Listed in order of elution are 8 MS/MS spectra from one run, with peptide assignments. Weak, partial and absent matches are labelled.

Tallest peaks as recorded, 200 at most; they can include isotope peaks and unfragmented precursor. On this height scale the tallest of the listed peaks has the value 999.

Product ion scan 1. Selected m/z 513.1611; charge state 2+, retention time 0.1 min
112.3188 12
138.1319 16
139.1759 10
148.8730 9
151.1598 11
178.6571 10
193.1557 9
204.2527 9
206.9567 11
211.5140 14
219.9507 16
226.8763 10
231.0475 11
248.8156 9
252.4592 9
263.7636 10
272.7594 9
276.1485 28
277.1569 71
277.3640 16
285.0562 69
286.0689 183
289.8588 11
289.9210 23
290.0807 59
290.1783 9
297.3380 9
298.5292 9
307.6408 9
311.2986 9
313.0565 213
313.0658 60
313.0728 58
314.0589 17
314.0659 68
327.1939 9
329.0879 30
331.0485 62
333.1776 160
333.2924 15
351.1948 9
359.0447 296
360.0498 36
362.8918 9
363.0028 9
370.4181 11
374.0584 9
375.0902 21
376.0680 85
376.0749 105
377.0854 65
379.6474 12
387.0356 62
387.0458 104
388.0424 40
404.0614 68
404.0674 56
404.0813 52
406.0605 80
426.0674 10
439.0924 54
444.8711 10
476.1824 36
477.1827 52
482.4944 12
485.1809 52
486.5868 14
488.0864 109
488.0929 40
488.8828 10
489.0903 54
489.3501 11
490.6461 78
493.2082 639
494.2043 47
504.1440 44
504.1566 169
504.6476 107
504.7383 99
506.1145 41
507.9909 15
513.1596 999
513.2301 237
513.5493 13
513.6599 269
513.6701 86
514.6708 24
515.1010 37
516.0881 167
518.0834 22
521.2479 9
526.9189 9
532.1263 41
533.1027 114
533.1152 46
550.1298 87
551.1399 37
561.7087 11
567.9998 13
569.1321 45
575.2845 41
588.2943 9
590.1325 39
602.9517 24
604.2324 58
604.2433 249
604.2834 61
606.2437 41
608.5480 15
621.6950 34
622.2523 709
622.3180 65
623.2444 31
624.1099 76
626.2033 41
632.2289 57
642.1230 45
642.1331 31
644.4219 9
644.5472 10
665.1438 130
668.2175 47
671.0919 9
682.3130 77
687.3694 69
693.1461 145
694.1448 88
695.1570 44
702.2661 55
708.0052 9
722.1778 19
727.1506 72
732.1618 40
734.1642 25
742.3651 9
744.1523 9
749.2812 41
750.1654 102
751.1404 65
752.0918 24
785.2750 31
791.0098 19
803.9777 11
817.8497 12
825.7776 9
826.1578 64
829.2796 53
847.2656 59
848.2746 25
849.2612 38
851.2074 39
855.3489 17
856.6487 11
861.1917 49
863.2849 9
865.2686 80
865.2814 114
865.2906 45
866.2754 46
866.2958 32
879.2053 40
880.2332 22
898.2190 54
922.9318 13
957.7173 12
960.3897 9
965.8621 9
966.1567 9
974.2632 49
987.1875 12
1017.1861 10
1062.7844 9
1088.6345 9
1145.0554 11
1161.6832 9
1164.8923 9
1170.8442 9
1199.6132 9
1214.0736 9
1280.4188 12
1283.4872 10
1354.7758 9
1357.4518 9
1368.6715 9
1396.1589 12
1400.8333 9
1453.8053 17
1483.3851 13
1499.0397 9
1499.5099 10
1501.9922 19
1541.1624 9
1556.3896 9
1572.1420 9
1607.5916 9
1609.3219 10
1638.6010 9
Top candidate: C[Carbamidomethyl]Y[Phospho]EC[Carbamidomethyl]GEK
Reliability: 99%
Other candidates: none in contention
Error: +4.4 ppm
Bond coverage: 6 of 6
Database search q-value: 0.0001
Source protein: Serine/arginine-rich splicing factor 7 (SRSF7, Q16629)
Protein positions: 106-112
Annotated peaks: 333.1776 (y3), 376.0749 (a2), 404.0674 (b2), 476.1824 (y4-NH3), 493.2082 (y4), 504.1566 (precursor-H2O^2), 504.6476 (precursor-NH3^2), 513.1596 (precursor^2), 513.6599 (precursor^2 isotope), 515.1010 (b3-H2O), 533.1152 (b3), 590.1325 (int Y[Phospho]EC[Carbamidomethyl]G), 604.2433 (y5-H2O), 622.2523 (y5), 665.1438 (a4), 693.1461 (b4), 694.1448 (b4 isotope), 732.1618 (b5-H2O), 750.1654 (b5), 847.2656 (y6-H2O), 848.2746 (y6-H2O isotope), 851.2074 (a6), 861.1917 (b6-H2O), 865.2814 (y6), 879.2053 (b6)

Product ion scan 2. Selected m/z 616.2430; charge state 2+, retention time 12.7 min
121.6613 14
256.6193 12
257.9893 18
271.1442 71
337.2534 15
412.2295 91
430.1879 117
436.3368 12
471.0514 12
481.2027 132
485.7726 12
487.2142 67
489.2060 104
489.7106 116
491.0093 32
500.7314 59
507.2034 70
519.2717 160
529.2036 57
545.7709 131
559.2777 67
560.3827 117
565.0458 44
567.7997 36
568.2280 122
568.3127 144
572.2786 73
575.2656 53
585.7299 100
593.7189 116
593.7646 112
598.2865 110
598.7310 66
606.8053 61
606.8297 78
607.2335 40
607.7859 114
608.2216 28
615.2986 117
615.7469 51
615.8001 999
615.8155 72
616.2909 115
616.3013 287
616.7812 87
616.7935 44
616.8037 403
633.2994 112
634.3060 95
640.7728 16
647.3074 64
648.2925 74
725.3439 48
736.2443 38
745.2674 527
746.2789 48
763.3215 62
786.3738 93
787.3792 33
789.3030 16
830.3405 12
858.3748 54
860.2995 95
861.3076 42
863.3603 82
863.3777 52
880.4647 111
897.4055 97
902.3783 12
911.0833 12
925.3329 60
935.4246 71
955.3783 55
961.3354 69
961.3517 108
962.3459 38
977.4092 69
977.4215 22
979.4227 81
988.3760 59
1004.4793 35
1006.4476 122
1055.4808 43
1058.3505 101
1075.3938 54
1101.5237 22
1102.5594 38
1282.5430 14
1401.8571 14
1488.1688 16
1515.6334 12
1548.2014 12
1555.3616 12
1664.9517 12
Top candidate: GVNTDSGS[Phospho]VC[Carbamidomethyl]R
Reliability: 45%
Other candidates: GVNTDS[Phospho]GSVC[Carbamidomethyl]R (40%)
The fragments leave the site open.
Source protein: Xaa-Pro dipeptidase (PEPD, P12955)
Protein positions: 149-159
Annotated peaks for the first candidate: 271.1442 (b3), 487.2142 (b5), 489.2060 (y9-H3PO4^2), 489.7106 (y9-H3PO4^2 isotope), 529.2036 (y9-H2O^2), 607.2335 (precursor-H2O^2), 647.3074 (y6-H3PO4), 745.2674 (y6), 860.2995 (y7), 861.3076 (y7 isotope), 863.3603 (y8-H3PO4), 961.3517 (y8), 977.4092 (y9-H3PO4), 1058.3505 (y9-NH3), 1075.3938 (y9)

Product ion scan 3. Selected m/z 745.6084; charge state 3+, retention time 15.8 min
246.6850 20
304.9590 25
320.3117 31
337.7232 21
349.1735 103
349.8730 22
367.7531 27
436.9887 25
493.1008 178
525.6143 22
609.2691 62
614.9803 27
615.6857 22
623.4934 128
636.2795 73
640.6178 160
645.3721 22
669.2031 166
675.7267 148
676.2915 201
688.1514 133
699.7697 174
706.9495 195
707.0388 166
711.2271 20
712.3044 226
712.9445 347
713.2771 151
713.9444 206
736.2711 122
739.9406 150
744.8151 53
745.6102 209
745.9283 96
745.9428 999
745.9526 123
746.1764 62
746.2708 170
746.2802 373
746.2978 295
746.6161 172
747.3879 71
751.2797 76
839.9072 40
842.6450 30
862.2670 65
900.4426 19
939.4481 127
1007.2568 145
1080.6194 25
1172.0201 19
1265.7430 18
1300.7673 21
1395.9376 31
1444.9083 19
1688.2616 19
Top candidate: [Gln->pyro-Glu]-QRGS[Phospho]ETDT[Phospho]DSEIHESASDK
Reliability: 25%
Other candidates: [Gln->pyro-Glu]-QRGS[Phospho]ET[Phospho]DTDSEIHESASDK (15%); [Gln->pyro-Glu]-QRGSET[Phospho]DT[Phospho]DSEIHESASDK (10%)
The fragments leave the site open.
Annotated peaks for the first candidate: 349.1735 (y3), 609.2691 (y11^2), 636.2795 (y6), 699.7697 (y12^2), 712.9445 (precursor-H3PO4^3), 713.2771 (precursor-H3PO4^3 isotope), 739.9406 (precursor-NH3^3), 745.6102 (precursor^3), 751.2797 (b13-H3PO4^2)

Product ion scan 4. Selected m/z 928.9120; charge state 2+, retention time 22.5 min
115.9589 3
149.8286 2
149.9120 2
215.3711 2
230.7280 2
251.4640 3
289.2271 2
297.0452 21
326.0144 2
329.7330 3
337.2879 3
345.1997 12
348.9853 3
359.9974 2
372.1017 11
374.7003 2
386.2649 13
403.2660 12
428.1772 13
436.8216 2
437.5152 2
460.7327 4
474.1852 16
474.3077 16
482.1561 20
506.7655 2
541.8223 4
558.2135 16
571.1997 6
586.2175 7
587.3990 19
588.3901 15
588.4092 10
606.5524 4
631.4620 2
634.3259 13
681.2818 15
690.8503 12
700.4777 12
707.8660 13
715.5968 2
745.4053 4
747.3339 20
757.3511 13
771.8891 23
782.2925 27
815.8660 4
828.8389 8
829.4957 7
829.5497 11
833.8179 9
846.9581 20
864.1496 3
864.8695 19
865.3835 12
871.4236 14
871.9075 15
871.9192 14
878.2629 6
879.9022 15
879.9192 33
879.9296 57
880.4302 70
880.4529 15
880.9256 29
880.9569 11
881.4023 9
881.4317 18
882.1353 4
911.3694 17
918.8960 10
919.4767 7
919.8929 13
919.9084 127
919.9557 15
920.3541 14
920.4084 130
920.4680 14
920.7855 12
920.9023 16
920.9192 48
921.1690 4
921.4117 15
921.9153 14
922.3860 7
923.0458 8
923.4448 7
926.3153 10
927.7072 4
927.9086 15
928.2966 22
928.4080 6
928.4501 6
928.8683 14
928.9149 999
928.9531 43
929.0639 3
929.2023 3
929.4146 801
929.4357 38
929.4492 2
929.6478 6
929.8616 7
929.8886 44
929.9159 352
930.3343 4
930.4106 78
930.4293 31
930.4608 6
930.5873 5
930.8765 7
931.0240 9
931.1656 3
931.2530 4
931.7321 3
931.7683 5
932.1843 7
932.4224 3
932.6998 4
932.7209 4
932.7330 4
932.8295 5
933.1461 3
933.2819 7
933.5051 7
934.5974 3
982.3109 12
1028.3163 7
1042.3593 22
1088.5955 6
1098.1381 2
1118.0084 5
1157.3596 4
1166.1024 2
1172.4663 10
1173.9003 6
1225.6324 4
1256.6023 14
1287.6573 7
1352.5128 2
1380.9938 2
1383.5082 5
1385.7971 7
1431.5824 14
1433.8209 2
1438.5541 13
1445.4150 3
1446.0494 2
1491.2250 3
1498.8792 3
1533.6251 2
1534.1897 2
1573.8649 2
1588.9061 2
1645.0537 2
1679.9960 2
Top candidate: ESEQES[Phospho]EEEILAQKK
Reliability: 98%
Other candidates: none in contention
Error: +0.3 ppm
Bond coverage: 6 of 14
Source protein: HIRA-interacting protein 3 (HIRIP3, Q9BW71)
Protein positions: 222-236
Annotated peaks: 403.2660 (y3), 474.1852 (b4), 474.3077 (y4), 587.3990 (y5), 700.4777 (y6), 771.8891 (y13-H3PO4^2), 879.9192 (precursor-H3PO4^2), 919.9084 (precursor-H2O^2), 920.4084 (precursor-H2O^2 isotope), 920.9023 (precursor-H2O^2 2nd isotope), 921.4117 (precursor-H2O^2 3rd isotope), 928.9149 (precursor^2), 1028.3163 (b8), 1157.3596 (b9), 1172.4663 (b10-H3PO4)

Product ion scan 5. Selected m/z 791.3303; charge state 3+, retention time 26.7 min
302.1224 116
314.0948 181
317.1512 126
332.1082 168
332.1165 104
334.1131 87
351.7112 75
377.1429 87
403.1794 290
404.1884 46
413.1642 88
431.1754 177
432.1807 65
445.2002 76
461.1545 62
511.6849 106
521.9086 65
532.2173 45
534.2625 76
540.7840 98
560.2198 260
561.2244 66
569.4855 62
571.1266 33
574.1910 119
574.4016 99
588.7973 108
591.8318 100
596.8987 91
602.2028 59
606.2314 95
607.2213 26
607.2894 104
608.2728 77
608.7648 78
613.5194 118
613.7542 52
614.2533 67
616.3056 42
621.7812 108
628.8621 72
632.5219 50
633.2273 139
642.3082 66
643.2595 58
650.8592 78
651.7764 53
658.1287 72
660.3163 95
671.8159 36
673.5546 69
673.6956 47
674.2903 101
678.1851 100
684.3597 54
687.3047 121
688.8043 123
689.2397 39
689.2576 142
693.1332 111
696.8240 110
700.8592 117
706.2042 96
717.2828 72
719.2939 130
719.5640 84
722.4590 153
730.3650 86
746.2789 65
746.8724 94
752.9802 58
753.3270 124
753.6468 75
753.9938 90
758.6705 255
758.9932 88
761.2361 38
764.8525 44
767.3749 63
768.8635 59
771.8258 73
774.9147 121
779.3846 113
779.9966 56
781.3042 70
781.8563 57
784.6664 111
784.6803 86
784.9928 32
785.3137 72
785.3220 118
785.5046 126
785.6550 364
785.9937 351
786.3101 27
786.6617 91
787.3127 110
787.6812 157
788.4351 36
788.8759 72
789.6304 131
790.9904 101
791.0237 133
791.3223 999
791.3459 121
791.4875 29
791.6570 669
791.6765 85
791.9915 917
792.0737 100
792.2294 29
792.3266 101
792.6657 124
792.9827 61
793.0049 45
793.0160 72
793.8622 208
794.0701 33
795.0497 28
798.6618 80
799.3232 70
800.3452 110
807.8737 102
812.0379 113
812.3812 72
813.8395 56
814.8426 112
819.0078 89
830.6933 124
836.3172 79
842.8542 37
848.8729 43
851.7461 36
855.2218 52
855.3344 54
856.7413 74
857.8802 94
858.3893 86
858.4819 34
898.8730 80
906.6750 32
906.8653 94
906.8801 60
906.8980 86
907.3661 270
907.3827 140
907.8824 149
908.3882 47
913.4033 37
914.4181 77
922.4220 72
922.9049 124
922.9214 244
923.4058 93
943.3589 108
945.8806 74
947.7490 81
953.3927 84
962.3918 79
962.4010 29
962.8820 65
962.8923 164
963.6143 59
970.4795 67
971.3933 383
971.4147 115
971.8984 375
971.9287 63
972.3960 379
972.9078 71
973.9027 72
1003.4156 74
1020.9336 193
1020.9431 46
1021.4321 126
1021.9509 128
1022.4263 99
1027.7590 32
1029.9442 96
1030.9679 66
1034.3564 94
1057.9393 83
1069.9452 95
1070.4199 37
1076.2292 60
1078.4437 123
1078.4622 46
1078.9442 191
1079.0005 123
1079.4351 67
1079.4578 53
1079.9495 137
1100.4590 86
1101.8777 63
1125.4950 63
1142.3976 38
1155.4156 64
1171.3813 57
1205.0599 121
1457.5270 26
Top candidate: DTDVEEGSEVEDERPAWNS[Phospho]K
Reliability: 60%
Other candidates: DTDVEEGS[Phospho]EVEDERPAWNSK (25%)
The fragments leave the site open.
Source protein: Sodium-dependent neutral amino acid transporter B(0)AT2 (SLC6A15, Q9H2J7)
Protein positions: 48-67
Annotated peaks for the first candidate: 314.0948 (b3-H2O), 332.1082 (b3), 403.1794 (a4), 413.1642 (b4-H2O), 431.1754 (b4), 432.1807 (b4 isotope), 560.2198 (b5), 561.2244 (b5 isotope), 607.2894 (y10-H3PO4^2), 689.2576 (b6), 719.2939 (y18^3), 746.2789 (b7), 752.9802 (y19^3), 758.6705 (precursor-H3PO4^3), 764.8525 (y13-H3PO4^2), 785.3220 (precursor-H2O^3), 785.6550 (precursor-NH3^3), 785.9937 (precursor-NH3^3 isotope), 787.3127 (b14-NH3^2), 791.3223 (precursor^3), 791.6570 (precursor^3 isotope), 791.9915 (precursor^3 2nd isotope), 792.3266 (precursor^3 3rd isotope), 813.8395 (y13^2), 857.8802 (y15-H3PO4^2), 858.3893 (y15-H3PO4^2 isotope), 906.8653 (y15^2), 962.3918 (y16-H2O^2), 962.8923 (y16-NH3^2), 971.3933 (y16^2), 971.8984 (y16^2 isotope), 971.9287 (y17-H3PO4^2), 972.3960 (y16^2 2nd isotope), 1020.9336 (y17^2), 1021.4321 (y17^2 isotope), 1069.9452 (y18-NH3^2), 1078.4437 (y18^2), 1078.9442 (y18^2 isotope)

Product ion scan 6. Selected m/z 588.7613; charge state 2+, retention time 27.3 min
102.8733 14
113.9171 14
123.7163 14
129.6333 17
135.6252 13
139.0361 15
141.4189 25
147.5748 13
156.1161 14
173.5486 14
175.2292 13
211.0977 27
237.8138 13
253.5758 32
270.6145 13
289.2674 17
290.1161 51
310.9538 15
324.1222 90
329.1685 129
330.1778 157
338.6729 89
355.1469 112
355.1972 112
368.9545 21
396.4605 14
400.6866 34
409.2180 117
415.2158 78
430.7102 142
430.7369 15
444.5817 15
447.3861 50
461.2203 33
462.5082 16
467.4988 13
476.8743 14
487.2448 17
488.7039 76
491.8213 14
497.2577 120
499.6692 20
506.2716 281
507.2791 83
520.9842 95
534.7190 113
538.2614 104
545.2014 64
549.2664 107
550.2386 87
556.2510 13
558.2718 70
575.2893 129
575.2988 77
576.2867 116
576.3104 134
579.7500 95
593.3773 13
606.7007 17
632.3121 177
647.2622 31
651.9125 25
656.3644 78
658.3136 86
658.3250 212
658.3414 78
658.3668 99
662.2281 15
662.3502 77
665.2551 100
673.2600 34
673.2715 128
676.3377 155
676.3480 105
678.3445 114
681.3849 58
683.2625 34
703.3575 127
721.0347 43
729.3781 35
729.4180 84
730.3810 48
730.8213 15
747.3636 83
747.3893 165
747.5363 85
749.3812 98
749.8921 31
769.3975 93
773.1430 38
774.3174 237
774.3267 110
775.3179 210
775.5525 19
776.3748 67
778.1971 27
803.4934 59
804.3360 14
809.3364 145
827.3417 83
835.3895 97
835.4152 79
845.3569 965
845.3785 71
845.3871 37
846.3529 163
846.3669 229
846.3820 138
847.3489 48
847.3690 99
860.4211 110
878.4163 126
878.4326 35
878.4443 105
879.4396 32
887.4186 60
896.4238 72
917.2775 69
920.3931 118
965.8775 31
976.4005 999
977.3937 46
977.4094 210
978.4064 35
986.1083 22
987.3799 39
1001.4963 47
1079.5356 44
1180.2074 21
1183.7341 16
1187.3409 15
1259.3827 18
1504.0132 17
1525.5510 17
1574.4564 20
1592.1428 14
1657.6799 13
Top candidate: SLMATS[Phospho]PAYR
Reliability: 99%
Other candidates: none in contention
Error: +2.9 ppm
Bond coverage: 6 of 9
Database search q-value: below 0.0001
Source protein: Zinc finger protein 608 (ZNF608, Q9ULD9)
Protein positions: 1093-1102
Annotated peaks: 338.6729 (y6-H3PO4^2), 409.2180 (y3), 488.7039 (y8^2), 506.2716 (y4), 507.2791 (y4 isotope), 575.2893 (y5-H3PO4), 579.7500 (precursor-H2O^2), 673.2715 (y5), 676.3377 (y6-H3PO4), 747.3893 (y7-H3PO4), 774.3174 (y6), 775.3179 (y6 isotope), 827.3417 (y7-H2O), 845.3569 (y7), 846.3529 (y7 isotope), 847.3489 (y7 2nd isotope), 878.4163 (y8-H3PO4), 976.4005 (y8), 977.4094 (y8 isotope), 978.4064 (y8 2nd isotope)

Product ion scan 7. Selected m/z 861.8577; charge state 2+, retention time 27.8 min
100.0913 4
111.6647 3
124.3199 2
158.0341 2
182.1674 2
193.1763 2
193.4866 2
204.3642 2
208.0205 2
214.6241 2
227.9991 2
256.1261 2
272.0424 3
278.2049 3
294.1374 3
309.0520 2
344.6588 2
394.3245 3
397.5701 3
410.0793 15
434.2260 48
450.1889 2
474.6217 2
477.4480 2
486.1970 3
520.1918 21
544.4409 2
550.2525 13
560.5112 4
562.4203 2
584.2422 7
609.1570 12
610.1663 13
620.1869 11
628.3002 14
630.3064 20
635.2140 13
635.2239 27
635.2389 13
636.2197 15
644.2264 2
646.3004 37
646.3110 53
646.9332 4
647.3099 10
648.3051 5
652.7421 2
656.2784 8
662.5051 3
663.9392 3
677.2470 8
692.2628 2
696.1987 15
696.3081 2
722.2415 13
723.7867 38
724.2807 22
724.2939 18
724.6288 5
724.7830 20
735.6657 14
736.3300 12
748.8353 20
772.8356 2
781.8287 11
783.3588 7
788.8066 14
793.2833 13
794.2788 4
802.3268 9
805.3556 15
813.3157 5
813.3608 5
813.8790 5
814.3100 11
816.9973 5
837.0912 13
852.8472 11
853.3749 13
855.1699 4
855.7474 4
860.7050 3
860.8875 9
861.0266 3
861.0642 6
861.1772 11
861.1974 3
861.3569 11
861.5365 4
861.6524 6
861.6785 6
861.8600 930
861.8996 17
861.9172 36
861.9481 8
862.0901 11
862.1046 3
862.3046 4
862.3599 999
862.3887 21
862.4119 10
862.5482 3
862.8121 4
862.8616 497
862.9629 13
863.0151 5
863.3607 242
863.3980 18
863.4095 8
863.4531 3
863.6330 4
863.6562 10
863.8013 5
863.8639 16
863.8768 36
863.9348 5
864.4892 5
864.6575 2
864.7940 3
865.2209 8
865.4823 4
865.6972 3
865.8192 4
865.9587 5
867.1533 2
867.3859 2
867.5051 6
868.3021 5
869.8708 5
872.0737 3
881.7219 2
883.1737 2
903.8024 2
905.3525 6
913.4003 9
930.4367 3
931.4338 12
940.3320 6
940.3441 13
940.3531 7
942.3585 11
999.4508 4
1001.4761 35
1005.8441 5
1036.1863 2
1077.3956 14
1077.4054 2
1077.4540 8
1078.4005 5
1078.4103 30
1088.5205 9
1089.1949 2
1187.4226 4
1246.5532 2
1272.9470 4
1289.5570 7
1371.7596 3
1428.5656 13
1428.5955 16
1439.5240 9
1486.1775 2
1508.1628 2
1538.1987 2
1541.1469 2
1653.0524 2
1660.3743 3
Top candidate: YIY[Phospho]DSAFHPDTGEK
Reliability: 95%
Other candidates: none in contention
Error: +2.0 ppm
Bond coverage: 9 of 13
Source protein: Sideroflexin-1 (SFXN1, Q9H9B4)
Protein positions: 73-86
Annotated peaks: 434.2260 (y4), 520.1918 (b3), 628.3002 (y6-H2O), 635.2140 (b4), 646.3004 (y6), 722.2415 (b5), 723.7867 (y12^2), 724.2939 (y12^2 isotope), 783.3588 (y7), 788.8066 (b13^2), 793.2833 (b6), 852.8472 (precursor-H2O^2), 861.8600 (precursor^2), 913.4003 (y8-NH3), 930.4367 (y8), 940.3531 (b7), 1001.4761 (y9), 1077.3956 (b8), 1078.4005 (b8 isotope), 1088.5205 (y10), 1428.5656 (y12-H2O)

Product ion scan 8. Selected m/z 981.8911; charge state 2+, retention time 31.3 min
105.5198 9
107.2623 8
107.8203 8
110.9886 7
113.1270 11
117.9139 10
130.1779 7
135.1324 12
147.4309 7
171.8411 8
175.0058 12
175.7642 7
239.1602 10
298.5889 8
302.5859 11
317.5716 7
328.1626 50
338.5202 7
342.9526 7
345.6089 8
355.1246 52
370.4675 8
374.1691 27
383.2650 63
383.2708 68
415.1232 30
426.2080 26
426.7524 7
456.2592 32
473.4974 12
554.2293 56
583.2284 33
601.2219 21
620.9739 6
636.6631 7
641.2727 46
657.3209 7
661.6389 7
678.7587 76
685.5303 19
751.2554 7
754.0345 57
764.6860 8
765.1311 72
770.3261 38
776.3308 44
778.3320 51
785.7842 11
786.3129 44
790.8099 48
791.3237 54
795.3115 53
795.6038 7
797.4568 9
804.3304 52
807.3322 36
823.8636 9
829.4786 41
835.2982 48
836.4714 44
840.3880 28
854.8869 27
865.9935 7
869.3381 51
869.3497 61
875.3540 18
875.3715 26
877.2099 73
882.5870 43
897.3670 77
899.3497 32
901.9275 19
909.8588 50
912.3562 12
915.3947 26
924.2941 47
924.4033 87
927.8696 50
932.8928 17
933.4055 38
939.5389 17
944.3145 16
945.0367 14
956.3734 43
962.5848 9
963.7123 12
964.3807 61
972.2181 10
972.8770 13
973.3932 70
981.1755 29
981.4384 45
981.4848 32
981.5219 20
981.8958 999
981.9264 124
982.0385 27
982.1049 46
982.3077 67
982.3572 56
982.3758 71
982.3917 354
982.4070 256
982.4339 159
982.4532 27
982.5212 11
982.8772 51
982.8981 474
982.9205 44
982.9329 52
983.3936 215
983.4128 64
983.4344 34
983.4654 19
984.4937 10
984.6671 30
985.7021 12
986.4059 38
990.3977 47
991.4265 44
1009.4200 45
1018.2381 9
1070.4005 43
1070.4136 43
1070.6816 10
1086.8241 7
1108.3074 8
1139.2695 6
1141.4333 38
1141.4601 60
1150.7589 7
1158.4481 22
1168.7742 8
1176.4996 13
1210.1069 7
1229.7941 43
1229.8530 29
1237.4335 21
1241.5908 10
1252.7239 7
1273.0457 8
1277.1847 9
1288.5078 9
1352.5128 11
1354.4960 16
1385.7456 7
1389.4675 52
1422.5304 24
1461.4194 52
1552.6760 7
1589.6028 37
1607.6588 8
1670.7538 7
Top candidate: EPFEDGFANGEEST[Phospho]PTR
Reliability: 45%
Other candidates: EPFEDGFANGEESTPT[Phospho]R (35%); EPFEDGFANGEES[Phospho]TPTR (15%)
The fragments leave the site open.
Source protein: Solute carrier family 12 member 2 (SLC12A2, P55011)
Protein positions: 253-269
Annotated peaks for the first candidate: 374.1691 (b3), 456.2592 (y4-H3PO4), 554.2293 (y4), 641.2727 (y5), 786.3129 (y14-H2O^2), 795.3115 (y14^2), 804.3304 (b7-H2O), 875.3540 (b8-H2O), 899.3497 (y7), 932.8928 (precursor-H3PO4^2), 956.3734 (y8), 972.8770 (precursor-H2O^2), 973.3932 (precursor-NH3^2), 981.8958 (precursor^2), 990.3977 (b9-NH3), 1070.4136 (y9), 1141.4601 (y10), 1288.5078 (y11), 1589.6028 (y14)

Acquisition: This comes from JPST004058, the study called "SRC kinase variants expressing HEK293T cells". Material from Homo sapiens was analysed. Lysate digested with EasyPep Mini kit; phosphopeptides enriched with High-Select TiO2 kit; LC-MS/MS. Sample conditions: strain: HEK293T; material: cell lysate; extract: TiO2 phosphopeptide enrichment. The protein sample was treated with trypsin for digestion.